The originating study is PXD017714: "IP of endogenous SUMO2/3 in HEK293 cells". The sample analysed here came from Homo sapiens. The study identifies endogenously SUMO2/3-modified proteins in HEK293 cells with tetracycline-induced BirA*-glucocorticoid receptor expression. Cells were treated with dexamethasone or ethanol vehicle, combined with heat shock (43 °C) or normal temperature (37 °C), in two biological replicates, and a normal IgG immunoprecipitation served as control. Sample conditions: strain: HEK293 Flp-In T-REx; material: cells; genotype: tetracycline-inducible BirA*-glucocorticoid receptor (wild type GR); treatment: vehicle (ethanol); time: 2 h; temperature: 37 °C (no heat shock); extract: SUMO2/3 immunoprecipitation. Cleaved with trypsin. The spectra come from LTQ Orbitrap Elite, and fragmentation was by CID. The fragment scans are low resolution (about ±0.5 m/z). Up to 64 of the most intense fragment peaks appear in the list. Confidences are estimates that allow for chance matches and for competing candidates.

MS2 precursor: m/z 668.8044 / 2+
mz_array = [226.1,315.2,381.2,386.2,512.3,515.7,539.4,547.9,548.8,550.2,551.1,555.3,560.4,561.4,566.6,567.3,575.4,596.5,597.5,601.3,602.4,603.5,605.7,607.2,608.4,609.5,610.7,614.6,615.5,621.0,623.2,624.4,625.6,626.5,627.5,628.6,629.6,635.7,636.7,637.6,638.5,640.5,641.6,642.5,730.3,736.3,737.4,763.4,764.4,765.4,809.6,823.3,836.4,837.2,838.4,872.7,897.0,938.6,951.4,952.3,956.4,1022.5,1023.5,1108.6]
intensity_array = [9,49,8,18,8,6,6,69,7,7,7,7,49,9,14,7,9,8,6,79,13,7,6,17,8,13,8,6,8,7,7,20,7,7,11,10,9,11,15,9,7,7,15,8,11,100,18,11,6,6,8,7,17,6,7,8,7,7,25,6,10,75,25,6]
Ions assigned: {"y3": 315.2, "b4": 381.2, "y4": 386.2, "y6": 601.3, "y6 isotope": 602.4, "b6": 607.2, "y7": 730.3, "b7": 736.3, "b7 isotope": 737.4, "b8": 823.3, "y9-H2O": 938.6, "b9": 951.4, "b9 isotope": 952.3, "y9": 956.4, "b10": 1022.5, "b10 isotope": 1023.5}
Likeliest peptide: ADPPPEESQAPQA (99%)
Monoisotopic mass: 1335.5943 Da; Precursor error: -0.0 ppm; Matched intensity: 48%; Backbone bonds with an ion: 6 of 12; Taxon: Homo sapiens; Precursor neutral mass: 1335.594 Da; Cleavage: one end was not made by the enzyme; Stretches of unproven order: A1-P4, P5-E6, P11-A13